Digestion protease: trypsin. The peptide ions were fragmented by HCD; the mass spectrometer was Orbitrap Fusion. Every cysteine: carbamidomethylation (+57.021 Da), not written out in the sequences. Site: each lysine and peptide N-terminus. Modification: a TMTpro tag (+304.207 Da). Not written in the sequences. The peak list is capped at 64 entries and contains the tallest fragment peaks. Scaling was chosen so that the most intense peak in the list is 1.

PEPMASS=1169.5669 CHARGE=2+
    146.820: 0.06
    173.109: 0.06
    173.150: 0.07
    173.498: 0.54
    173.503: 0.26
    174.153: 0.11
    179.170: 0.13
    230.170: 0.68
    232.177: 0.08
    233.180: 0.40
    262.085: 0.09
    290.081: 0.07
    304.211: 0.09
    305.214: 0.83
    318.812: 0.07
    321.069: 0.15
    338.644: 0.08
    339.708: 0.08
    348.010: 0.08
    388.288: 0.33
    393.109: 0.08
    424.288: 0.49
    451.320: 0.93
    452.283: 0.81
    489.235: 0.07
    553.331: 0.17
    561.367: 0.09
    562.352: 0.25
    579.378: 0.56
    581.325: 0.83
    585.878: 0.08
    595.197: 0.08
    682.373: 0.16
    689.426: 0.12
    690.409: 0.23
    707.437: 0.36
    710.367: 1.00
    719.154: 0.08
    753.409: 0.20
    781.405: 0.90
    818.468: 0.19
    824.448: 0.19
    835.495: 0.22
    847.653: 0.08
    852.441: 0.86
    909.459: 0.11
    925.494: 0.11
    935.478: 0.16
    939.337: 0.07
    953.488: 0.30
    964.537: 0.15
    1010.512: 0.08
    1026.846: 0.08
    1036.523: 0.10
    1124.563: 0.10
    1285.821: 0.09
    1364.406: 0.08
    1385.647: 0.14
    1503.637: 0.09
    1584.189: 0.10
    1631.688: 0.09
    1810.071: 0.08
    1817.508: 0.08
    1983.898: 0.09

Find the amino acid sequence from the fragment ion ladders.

The neutral mass is 2337.119 Da for the 2+ precursor at m/z 1169.5669.

y ladder, starting at 19.018 for water plus a proton, read from the C-terminus:
y1 451.320: +432.302 = K(+304.21)
y2 579.378: +128.058 = Q
y3 707.437: +128.059 = Q
y4 835.495: +128.058 = Q
y5 964.537: +129.042 = E
y6 1124.563: +160.026 = C(+57.02)
y8 1385.647: +261.084 = a gap (could be C(+57.02) + T, or M(+15.99) + N, in either order)
Final y -> MH+: 952.48 = residues not identified by this step

b series (read from the N-terminus; start 1.007, a proton):
b1 452.283: +451.276 = F with the terminal +304.21
b2 581.325: +129.042 = E
b3 710.367: +129.042 = E
b4 781.405: +71.038 = A
b5 852.441: +71.036 = A
b6 953.488: +101.047 = T
b 1503.637: +550.149 = residues not identified by this step
b 1631.688: +128.051 = Q
Remainder from the last b ion to MH+ minus water: 688.43 = residues not identified by this step

What the steps support is FEEAAT[261.084]CEQQQK; they leave the rest open.

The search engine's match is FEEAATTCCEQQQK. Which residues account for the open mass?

TC(cam) accounts for the 261.084 gap (calc. 261.078).
The whole peptide comes to 2337.123 Da, against 2337.119 measured.

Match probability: 0.99
Matched peaks: y1 = 451.320; y2 = 579.378; y3 = 707.437; y4 = 835.495; y5 = 964.537; y6 = 1124.563; y8 = 1385.647; b1 = 452.283; b2 = 581.325; b3 = 710.367; b4 = 781.405; b5 = 852.441; b6 = 953.488; b10 = 1503.637; b11 = 1631.688; y2-H2O = 561.367; y2-NH3 = 562.352; y3-H2O = 689.426; y3-NH3 = 690.409; y4-NH3 = 818.468; b6-H2O = 935.478; b7-H2O = 1036.523; a1 = 424.288; a2 = 553.331; a3 = 682.373; a4 = 753.409; a5 = 824.448; a6 = 925.494; int. TC = 262.085; int. CE = 290.081; int. CC = 321.069; cleaved tag = 305.214